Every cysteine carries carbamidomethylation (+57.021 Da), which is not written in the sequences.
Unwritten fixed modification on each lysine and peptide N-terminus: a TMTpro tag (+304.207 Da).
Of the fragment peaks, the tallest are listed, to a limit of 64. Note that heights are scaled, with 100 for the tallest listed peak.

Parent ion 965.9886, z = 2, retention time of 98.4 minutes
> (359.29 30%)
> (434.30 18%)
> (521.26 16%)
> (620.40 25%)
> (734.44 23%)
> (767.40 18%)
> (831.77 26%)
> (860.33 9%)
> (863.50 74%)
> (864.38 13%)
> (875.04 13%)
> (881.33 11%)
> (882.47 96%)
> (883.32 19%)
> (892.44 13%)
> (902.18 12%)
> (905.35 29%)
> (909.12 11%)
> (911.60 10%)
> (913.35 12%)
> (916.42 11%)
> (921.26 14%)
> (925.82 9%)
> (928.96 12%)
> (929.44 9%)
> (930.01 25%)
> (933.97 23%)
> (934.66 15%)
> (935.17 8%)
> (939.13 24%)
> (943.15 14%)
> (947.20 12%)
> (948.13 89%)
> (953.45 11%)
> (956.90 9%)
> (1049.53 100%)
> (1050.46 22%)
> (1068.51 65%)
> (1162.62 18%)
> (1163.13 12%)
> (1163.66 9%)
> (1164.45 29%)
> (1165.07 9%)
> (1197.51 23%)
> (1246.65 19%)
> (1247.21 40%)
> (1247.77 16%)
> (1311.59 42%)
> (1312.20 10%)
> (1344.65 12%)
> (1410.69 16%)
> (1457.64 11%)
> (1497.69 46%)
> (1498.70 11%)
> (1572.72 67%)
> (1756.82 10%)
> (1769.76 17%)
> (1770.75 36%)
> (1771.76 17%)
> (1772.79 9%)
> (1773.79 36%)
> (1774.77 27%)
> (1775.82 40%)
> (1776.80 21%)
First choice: ESVFDADEFIDALR
Probability correct: 0.99
Competing matches: none
Calculated mass: 1929.9645 Da; Precursor error: -0.9 ppm; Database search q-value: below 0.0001; Protein match: Putative two-component system response regulator (KY5_0192, A0A291Q0H4); Position in protein: 108-121; Precursor neutral mass: 1929.963 Da
Fragment assignments: 359.29 y3; 734.44 y6; 863.50 y7; 1049.53 y9; 1164.45 y10; 1311.59 y11; 1410.69 y12; 1497.69 y13; 434.30 b1; 521.26 b2; 620.40 b3; 767.40 b4; 882.47 b5; 953.45 b6; 1068.51 b7; 1197.51 b8; 1344.65 b9; 1457.64 b10; 1572.72 b11; 1756.82 b13; 956.90 precursor-H2O 2+; 883.32 b5 iso1; 1498.70 y13 iso1

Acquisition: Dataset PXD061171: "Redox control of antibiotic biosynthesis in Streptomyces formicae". Species sampled: Streptomyces formicae. Experimental condition: material: whole-cell biomass; medium: SFM agar; time: 5 days growth. The protease here was trypsin. Acquisition: CID on Orbitrap Eclipse. The fragment scans are low resolution (about ±0.5 m/z).